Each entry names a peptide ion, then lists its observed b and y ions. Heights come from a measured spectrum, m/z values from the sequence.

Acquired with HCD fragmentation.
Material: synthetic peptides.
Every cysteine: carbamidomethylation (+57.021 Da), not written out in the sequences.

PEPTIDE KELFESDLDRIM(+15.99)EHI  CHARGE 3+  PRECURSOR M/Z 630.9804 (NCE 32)
-----
productMz:132.102 | ab:860 | ion:y1
productMz:258.145 | ab:305 | ion:b2
productMz:269.161 | ab:669 | ion:y2
productMz:371.229 | ab:324 | ion:b3
productMz:398.203 | ab:162 | ion:y3
productMz:407.716 | ab:143 | ion:y6(2+)
productMz:521.771 | ab:354 | ion:y8(2+)
productMz:622.801 | ab:190 | ion:y10(2+)
productMz:673.851 | ab:107 | ion:b11(2+)
productMz:687.322 | ab:310 | ion:y11(2+)
productMz:747.369 | ab:137 | ion:b12(2+)
productMz:760.856 | ab:639 | ion:y12(2+)
productMz:811.890 | ab:259 | ion:b13(2+)
productMz:817.398 | ab:1000 | ion:y13(2+)
productMz:849.399 | ab:157 | ion:b7
productMz:880.420 | ab:226 | ion:b14(2+)
productMz:881.919 | ab:523 | ion:y14(2+)
productMz:929.451 | ab:158 | ion:y7
-----

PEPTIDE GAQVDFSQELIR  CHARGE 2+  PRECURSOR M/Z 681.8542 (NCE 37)
-----
productMz:129.066 | ab:456 | ion:b2
productMz:175.119 | ab:366 | ion:y1
productMz:257.124 | ab:584 | ion:b3
productMz:288.203 | ab:123 | ion:y2
productMz:356.193 | ab:33 | ion:b4
productMz:401.287 | ab:189 | ion:y3
productMz:471.220 | ab:12 | ion:b5
productMz:530.330 | ab:131 | ion:y4
productMz:658.388 | ab:147 | ion:y5
productMz:745.420 | ab:499 | ion:y6
productMz:833.379 | ab:7 | ion:b8
productMz:892.489 | ab:719 | ion:y7
productMz:1007.516 | ab:1000 | ion:y8
productMz:1106.584 | ab:463 | ion:y9
productMz:1234.643 | ab:18 | ion:y10
-----

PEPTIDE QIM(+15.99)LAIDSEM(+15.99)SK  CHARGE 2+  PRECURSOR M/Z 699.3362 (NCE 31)
-----
productMz:147.113 | ab:1000 | ion:y1
productMz:242.150 | ab:245 | ion:b2
productMz:389.185 | ab:174 | ion:b3
productMz:597.255 | ab:396 | ion:y5
productMz:712.282 | ab:970 | ion:y6
productMz:825.366 | ab:350 | ion:y7
productMz:896.403 | ab:676 | ion:y8
productMz:1156.522 | ab:256 | ion:y10
-----

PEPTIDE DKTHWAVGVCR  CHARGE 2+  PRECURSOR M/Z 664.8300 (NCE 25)
-----
productMz:175.119 | ab:239 | ion:y1
productMz:244.129 | ab:151 | ion:b2
productMz:335.150 | ab:65 | ion:y2
productMz:345.177 | ab:128 | ion:b3
productMz:482.236 | ab:418 | ion:b4
productMz:491.239 | ab:367 | ion:y4
productMz:492.745 | ab:631 | ion:y8(2+)
productMz:543.269 | ab:522 | ion:y9(2+)
productMz:590.308 | ab:286 | ion:y5
productMz:607.317 | ab:916 | ion:y10(2+)
productMz:661.345 | ab:716 | ion:y6
productMz:668.315 | ab:308 | ion:b5
productMz:739.352 | ab:137 | ion:b6
productMz:838.421 | ab:185 | ion:b7
productMz:847.424 | ab:1000 | ion:y7
productMz:984.483 | ab:357 | ion:y8
productMz:994.510 | ab:73 | ion:b9
productMz:1085.531 | ab:188 | ion:y9
-----

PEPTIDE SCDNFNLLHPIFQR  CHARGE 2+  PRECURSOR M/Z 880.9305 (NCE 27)
-----
productMz:175.119 | ab:113 | ion:y1
productMz:248.070 | ab:65 | ion:b2
productMz:303.178 | ab:54 | ion:y2
productMz:363.097 | ab:27 | ion:b3
productMz:450.246 | ab:92 | ion:y3
productMz:477.140 | ab:46 | ion:b4
productMz:563.330 | ab:36 | ion:y4
productMz:624.208 | ab:66 | ion:b5
productMz:642.864 | ab:39 | ion:y10(2+)
productMz:660.383 | ab:1000 | ion:y5
productMz:699.886 | ab:118 | ion:y11(2+)
productMz:738.251 | ab:29 | ion:b6
productMz:757.399 | ab:66 | ion:y12(2+)
productMz:797.442 | ab:529 | ion:y6
productMz:851.335 | ab:113 | ion:b7
productMz:910.526 | ab:233 | ion:y7
productMz:964.419 | ab:67 | ion:b8
productMz:1023.610 | ab:104 | ion:y8
productMz:1101.478 | ab:314 | ion:b9
productMz:1137.653 | ab:170 | ion:y9
productMz:1284.721 | ab:33 | ion:y10
productMz:1311.615 | ab:41 | ion:b11
productMz:1513.791 | ab:28 | ion:y12
productMz:1586.742 | ab:60 | ion:b13
-----

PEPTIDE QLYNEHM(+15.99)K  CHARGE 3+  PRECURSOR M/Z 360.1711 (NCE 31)
-----
productMz:147.113 | ab:1000 | ion:y1
productMz:242.150 | ab:71 | ion:b2
productMz:294.148 | ab:734 | ion:y2
productMz:337.650 | ab:548 | ion:y5(2+)
productMz:419.182 | ab:885 | ion:y6(2+)
productMz:431.207 | ab:685 | ion:y3
productMz:466.700 | ab:254 | ion:b7(2+)
productMz:560.250 | ab:575 | ion:y4
productMz:674.293 | ab:874 | ion:y5
productMz:837.356 | ab:76 | ion:y6
-----

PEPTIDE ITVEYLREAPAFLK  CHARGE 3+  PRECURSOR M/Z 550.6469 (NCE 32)
-----
productMz:147.113 | ab:221 | ion:y1
productMz:215.139 | ab:290 | ion:b2
productMz:260.197 | ab:158 | ion:y2
productMz:407.265 | ab:57 | ion:y3
productMz:522.814 | ab:20 | ion:y9(2+)
productMz:575.355 | ab:82 | ion:y5
productMz:604.345 | ab:160 | ion:y10(2+)
productMz:668.867 | ab:346 | ion:y11(2+)
productMz:718.401 | ab:935 | ion:y12(2+)
productMz:719.397 | ab:303 | ion:b6
productMz:768.925 | ab:1000 | ion:y13(2+)
productMz:775.435 | ab:22 | ion:y7
productMz:1390.737 | ab:24 | ion:b12
-----

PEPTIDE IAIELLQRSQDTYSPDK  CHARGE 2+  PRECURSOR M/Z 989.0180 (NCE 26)
-----
productMz:147.113 | ab:199 | ion:y1
productMz:185.128 | ab:67 | ion:b2
productMz:262.140 | ab:83 | ion:y2
productMz:298.213 | ab:61 | ion:b3
productMz:359.193 | ab:1000 | ion:y3
productMz:427.255 | ab:146 | ion:b4
productMz:446.225 | ab:539 | ion:y4
productMz:540.339 | ab:105 | ion:b5
productMz:609.288 | ab:90 | ion:y5
productMz:634.354 | ab:38 | ion:b11(2+)
productMz:653.423 | ab:42 | ion:b6
productMz:684.878 | ab:60 | ion:b12(2+)
productMz:710.336 | ab:636 | ion:y6
productMz:775.894 | ab:129 | ion:y13(2+)
productMz:781.482 | ab:37 | ion:b7
productMz:809.925 | ab:28 | ion:b14(2+)
productMz:825.362 | ab:75 | ion:y7
productMz:840.415 | ab:60 | ion:y14(2+)
productMz:858.452 | ab:21 | ion:b15(2+)
productMz:896.957 | ab:100 | ion:y15(2+)
productMz:915.965 | ab:44 | ion:b16(2+)
productMz:932.476 | ab:83 | ion:y16(2+)
productMz:937.583 | ab:122 | ion:b8
productMz:953.421 | ab:46 | ion:y8
productMz:1024.615 | ab:51 | ion:b9
productMz:1040.453 | ab:107 | ion:y9
productMz:1152.674 | ab:99 | ion:b10
productMz:1196.554 | ab:52 | ion:y10
productMz:1267.700 | ab:579 | ion:b11
productMz:1324.613 | ab:74 | ion:y11
productMz:1368.748 | ab:132 | ion:b12
productMz:1437.697 | ab:81 | ion:y12
productMz:1531.812 | ab:335 | ion:b13
productMz:1550.781 | ab:25 | ion:y13
productMz:1618.844 | ab:586 | ion:b14
productMz:1830.923 | ab:134 | ion:b16
-----

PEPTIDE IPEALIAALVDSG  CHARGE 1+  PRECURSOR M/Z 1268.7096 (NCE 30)
-----
productMz:211.144 | ab:188 | ion:b2
productMz:340.187 | ab:72 | ion:b3
productMz:411.224 | ab:1000 | ion:b4
productMz:524.308 | ab:946 | ion:b5
productMz:637.392 | ab:243 | ion:b6
productMz:708.429 | ab:262 | ion:b7
productMz:779.466 | ab:527 | ion:b8
productMz:892.550 | ab:110 | ion:b9
productMz:1106.646 | ab:36 | ion:b11
-----

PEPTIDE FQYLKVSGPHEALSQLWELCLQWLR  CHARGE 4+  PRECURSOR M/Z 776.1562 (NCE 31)
-----
productMz:175.119 | ab:607 | ion:y1
productMz:276.134 | ab:49 | ion:b2
productMz:288.203 | ab:390 | ion:y2
productMz:358.216 | ab:92 | ion:y5(2+)
productMz:438.231 | ab:81 | ion:y6(2+)
productMz:453.235 | ab:142 | ion:b12(3+)
productMz:474.282 | ab:681 | ion:y3
productMz:490.930 | ab:93 | ion:b13(3+)
productMz:494.773 | ab:109 | ion:y7(2+)
productMz:519.940 | ab:92 | ion:b14(3+)
productMz:579.309 | ab:57 | ion:b10(2+)
productMz:600.321 | ab:117 | ion:b16(3+)
productMz:602.341 | ab:623 | ion:y4
productMz:643.830 | ab:237 | ion:b11(2+)
productMz:652.334 | ab:105 | ion:y9(2+)
productMz:662.348 | ab:135 | ion:b17(3+)
productMz:679.349 | ab:502 | ion:b12(2+)
productMz:705.362 | ab:143 | ion:b18(3+)
productMz:715.425 | ab:568 | ion:y5
productMz:735.891 | ab:291 | ion:b13(2+)
productMz:779.407 | ab:187 | ion:b14(2+)
productMz:816.422 | ab:76 | ion:y12(2+)
productMz:843.436 | ab:797 | ion:b15(2+)
productMz:875.456 | ab:1000 | ion:y6
productMz:899.978 | ab:678 | ion:b16(2+)
productMz:988.540 | ab:838 | ion:y7
productMz:993.018 | ab:160 | ion:b17(2+)
productMz:1057.539 | ab:233 | ion:b18(2+)
productMz:1117.582 | ab:624 | ion:y8
productMz:1118.570 | ab:400 | ion:y18(2+)
productMz:1303.662 | ab:323 | ion:y9
productMz:1416.746 | ab:63 | ion:y10
-----

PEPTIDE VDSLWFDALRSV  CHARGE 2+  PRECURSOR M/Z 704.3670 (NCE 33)
-----
productMz:118.086 | ab:7 | ion:y1
productMz:205.118 | ab:29 | ion:y2
productMz:215.103 | ab:314 | ion:b2
productMz:302.135 | ab:473 | ion:b3
productMz:361.219 | ab:120 | ion:y3
productMz:415.219 | ab:69 | ion:b4
productMz:474.303 | ab:93 | ion:y4
productMz:497.261 | ab:21 | ion:y8(2+)
productMz:545.341 | ab:339 | ion:y5
productMz:601.298 | ab:81 | ion:b5
productMz:602.311 | ab:16 | ion:b10(2+)
productMz:660.367 | ab:433 | ion:y6
productMz:748.366 | ab:16 | ion:b6
productMz:807.436 | ab:1000 | ion:y7
productMz:993.515 | ab:991 | ion:y8
productMz:1106.599 | ab:104 | ion:y9
productMz:1193.631 | ab:161 | ion:y10
productMz:1203.616 | ab:15 | ion:b10
productMz:1290.648 | ab:7 | ion:b11
productMz:1308.658 | ab:91 | ion:y11
-----